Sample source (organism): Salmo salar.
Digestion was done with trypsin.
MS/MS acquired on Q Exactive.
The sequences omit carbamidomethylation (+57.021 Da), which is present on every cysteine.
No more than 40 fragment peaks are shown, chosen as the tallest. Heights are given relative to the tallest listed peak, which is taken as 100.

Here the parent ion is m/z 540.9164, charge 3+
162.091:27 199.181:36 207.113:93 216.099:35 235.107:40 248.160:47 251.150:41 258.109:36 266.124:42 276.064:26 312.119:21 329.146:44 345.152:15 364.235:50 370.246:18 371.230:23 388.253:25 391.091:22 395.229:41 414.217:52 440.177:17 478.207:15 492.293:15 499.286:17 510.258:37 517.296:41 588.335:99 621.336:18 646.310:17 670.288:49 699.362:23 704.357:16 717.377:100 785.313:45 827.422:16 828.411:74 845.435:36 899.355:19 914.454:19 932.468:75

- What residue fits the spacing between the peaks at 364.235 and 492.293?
  The match is glutamine (Q): gap 128.058, residue mass 128.059.

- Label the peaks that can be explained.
  248.160 y(2), 395.229 y(3), 510.258 y(4), 670.288 y(5), 785.313 y(6), 899.355 y(7), 364.235 b(3), 492.293 b(4), 621.336 b(5), 199.181 a(2), 391.091 internal DCD

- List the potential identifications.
  1. LIHQETNDCDFTK (confidence 99%)

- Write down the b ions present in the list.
  b3, b4 and b5.

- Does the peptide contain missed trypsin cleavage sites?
  Zero.